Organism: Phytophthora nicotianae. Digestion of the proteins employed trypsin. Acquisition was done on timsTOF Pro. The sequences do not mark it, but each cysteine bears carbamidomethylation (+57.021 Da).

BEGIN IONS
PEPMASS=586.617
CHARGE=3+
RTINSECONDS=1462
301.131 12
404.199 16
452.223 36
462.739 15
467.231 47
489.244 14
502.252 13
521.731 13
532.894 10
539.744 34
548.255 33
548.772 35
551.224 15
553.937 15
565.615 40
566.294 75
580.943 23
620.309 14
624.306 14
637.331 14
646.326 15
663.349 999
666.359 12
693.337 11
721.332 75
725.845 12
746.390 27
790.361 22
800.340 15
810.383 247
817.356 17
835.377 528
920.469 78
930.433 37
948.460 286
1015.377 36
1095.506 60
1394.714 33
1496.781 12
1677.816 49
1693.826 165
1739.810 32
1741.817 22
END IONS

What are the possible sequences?
YHSYLGNIM[Oxidation]PVYER (0.99)

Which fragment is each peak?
{"b2": 301.131, "y3": 467.231, "b9-NH3 2+": 539.744, "b9 2+": 548.255, "b4": 551.224, "y4": 566.294, "prec-NH3 3+": 580.943, "y5-NH3": 646.326, "y5": 663.349, "a6": 693.337, "b6": 721.332, "y6-CH4SO": 746.390, "y6": 810.383, "b7-H2O": 817.356, "b7": 835.377, "a8": 920.469, "b8": 948.460, "b9": 1095.506}

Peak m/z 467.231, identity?
m/z 467.231 is identified as y3, representing the last 3 residues (YER), charge 1+.